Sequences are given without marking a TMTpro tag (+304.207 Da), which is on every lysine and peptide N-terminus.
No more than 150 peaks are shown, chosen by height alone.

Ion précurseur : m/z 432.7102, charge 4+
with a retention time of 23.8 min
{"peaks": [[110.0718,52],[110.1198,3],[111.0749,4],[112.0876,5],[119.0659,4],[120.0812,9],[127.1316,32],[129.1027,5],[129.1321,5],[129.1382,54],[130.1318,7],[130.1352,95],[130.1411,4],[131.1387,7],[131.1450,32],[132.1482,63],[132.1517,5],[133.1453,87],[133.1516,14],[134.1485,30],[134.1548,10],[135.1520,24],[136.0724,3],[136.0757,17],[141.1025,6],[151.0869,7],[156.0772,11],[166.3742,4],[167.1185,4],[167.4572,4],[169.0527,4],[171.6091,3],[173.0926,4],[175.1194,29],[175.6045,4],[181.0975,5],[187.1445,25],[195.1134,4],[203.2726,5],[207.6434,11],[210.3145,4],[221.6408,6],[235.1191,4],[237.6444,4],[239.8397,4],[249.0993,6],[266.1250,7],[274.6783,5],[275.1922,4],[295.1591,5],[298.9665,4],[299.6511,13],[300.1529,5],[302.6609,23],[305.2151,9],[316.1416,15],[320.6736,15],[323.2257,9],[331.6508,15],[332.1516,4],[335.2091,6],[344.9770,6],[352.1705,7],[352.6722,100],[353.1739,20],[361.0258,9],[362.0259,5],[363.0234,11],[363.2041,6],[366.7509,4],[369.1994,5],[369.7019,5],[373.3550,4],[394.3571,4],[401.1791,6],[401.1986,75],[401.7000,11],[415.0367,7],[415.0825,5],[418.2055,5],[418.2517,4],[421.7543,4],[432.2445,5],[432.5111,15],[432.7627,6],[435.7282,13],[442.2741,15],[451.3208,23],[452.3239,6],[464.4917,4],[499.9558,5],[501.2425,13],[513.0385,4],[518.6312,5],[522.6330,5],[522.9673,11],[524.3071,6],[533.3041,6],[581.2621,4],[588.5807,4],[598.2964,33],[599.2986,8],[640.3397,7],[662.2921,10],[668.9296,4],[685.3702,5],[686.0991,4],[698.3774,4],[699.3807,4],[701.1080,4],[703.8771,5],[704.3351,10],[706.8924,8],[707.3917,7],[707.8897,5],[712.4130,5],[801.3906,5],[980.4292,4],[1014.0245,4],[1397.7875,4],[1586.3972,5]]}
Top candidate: HM(+15.99)DPPPAPM(+15.99)QDR
Estimated confidence: confident, 98%
Lower-ranked matches: none in contention
Formula: C66[13C]7H115N19[15N]2O23S2; Theoretical neutral mass: 1726.8092 Da; Bonds covered: 7 of 11; Protein: Microtubule-associated protein 1B (Map1b, P14873); Residues: 2193-2204; Order taken from the database: P5-A7, P8-M9, Q10-D11
Annotated peaks:
- y1+, 175.1194
- y3+, 418.2055
- y5+, 662.2921
- y5++, 331.6508
- b1+, 442.2741
- b1++, 221.6408
- b2++, 295.1591
- b3+, 704.3351
- b3++, 352.6722
- b4+, 801.3906
- b4++, 401.1986
- y3-NH3+, 401.1791
- y4-CH4SO+, 501.2425
- y5-CH4SO+, 598.2964
- y5-CH4SO++, 299.6511
- b3-CH4SO+, 640.3397
- int PPPA, 363.2041
- imm. H, 110.0718
- imm. R-NH3, 112.0876
- intact tag, 305.2151
- reporter, 127.1316
- reporter, 129.1321
- reporter, 129.1382
- reporter, 130.1318
- reporter, 130.1352
- reporter, 130.1411
- reporter, 131.1387
- reporter, 131.1450
- reporter, 132.1482
- reporter, 132.1517
- reporter, 133.1453
- reporter, 133.1516
- reporter, 134.1485
- reporter, 134.1548
- reporter, 135.1520
- imm. H 13C, 111.0749
- y5-CH4SO++ 13C, 300.1529
- y5++ 13C, 332.1516
- b3++ 13C, 353.1739
- b4++ 13C, 401.7000
- y5-CH4SO+ 13C, 599.2986

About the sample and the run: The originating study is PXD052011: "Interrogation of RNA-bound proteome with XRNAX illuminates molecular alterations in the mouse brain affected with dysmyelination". The sample derives from Mus musculus. The study used XRNAX RNA-protein interactome capture after UV crosslinking of mouse brain homogenates to profile RNA-bound proteins in dysmyelinated (shiverer) brain compared with wild type, alongside whole brain proteomics. Homogenization by cryo-pulverization or Dounce homogenization was also compared. Samples were TMT-multiplexed, so each run holds several conditions. Digestion protease: trypsin. The measurements used Q Exactive HF-X as the mass spectrometer and HCD for fragmentation.